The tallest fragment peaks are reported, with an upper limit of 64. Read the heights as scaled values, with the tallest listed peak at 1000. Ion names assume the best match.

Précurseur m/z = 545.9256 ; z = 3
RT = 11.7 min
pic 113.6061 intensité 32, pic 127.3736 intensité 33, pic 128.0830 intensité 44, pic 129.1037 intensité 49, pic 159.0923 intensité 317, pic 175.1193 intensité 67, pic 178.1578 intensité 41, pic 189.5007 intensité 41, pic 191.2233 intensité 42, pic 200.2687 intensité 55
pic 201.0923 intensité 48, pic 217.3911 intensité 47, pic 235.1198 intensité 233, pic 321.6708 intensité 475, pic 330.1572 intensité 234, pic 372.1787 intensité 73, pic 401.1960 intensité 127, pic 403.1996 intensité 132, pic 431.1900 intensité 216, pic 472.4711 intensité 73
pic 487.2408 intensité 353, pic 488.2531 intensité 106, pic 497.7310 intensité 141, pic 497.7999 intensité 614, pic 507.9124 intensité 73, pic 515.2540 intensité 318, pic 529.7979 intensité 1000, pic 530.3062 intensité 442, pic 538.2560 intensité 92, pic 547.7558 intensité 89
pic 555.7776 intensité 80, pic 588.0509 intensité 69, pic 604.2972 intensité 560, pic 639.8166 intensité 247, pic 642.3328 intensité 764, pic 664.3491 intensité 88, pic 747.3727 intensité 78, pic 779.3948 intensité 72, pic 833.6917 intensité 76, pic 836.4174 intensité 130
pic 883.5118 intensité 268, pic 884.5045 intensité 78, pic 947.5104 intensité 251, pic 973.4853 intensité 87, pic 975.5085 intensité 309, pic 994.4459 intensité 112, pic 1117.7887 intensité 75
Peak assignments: y7 = 642.3328, y12++ = 604.2972, y7++ = 321.6708, y10++ = 487.2408, Imm-W = 159.0923, y13++ = 639.8166, b10++ = 497.7310, y9 = 836.4174, b10 = 994.4459, y5 = 488.2531, y10 = 973.4853, y11++ = 555.7776, internal-PHH = 372.1787, y15+++ = 507.9124, y8 = 779.3948, y1 = 175.1193
Best match: GGGWAPHHGHPGGQAGR [near certain]
PTMs: none; Monoisotopic mass: 1634.7563 Da; Source protein: Transcription factor Gibbin (AHDC1, Q5TGY3); Residues: 773-789; Residues the ladder does not order: G3-W4, P11-G12, G13-G16

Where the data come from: The sample was prepared from Homo sapiens. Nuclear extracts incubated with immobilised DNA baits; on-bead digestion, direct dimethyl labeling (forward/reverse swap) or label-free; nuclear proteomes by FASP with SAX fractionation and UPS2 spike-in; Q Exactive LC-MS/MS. The sample: treatment: SP1 motif DNA; method: label-free; digestion: trypsin and LysC. Peptides were produced with trypsin as the protease. These are HCD spectra.